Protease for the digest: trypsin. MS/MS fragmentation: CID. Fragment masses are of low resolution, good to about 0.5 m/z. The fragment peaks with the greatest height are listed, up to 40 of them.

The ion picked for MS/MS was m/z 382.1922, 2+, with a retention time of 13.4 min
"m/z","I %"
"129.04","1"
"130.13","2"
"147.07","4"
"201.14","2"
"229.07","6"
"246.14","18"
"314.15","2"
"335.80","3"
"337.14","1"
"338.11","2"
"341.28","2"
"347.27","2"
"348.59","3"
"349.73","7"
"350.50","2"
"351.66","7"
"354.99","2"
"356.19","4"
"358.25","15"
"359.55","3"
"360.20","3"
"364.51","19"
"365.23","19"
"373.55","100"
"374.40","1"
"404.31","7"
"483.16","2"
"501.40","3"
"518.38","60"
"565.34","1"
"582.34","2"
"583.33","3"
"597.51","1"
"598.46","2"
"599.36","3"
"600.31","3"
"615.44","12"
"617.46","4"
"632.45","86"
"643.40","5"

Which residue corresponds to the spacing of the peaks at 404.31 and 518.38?
Taking the difference yields 114.07, in agreement with asparagine (N), residue mass 114.04.

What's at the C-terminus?
K = lysine.

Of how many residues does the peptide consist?
It has 7 residues.

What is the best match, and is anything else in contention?
1. MNNGTVK	99%

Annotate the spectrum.
precursor-H2O++ at 373.55 | y6 at 632.45 | y5 at 518.38 | b2 or y2 at 246.14 | y6-NH3 at 615.44 | y4 at 404.31 | y1 at 147.07 | b6 at 617.46 | b6-NH3 at 600.31 | b3 at 360.20 | b6-H2O at 599.36

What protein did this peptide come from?
Cold shock protein CspA (cspB, A0A0H3KB01), residues 1 to 7 (not unique: other genes encoding it, 1).

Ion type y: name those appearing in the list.
y1, y4, y5 and y6.

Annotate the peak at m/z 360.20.
That's b3 at m/z 360.20, in other words the first 3 residues (MNN), charge 1+.

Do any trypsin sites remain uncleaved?
No, none.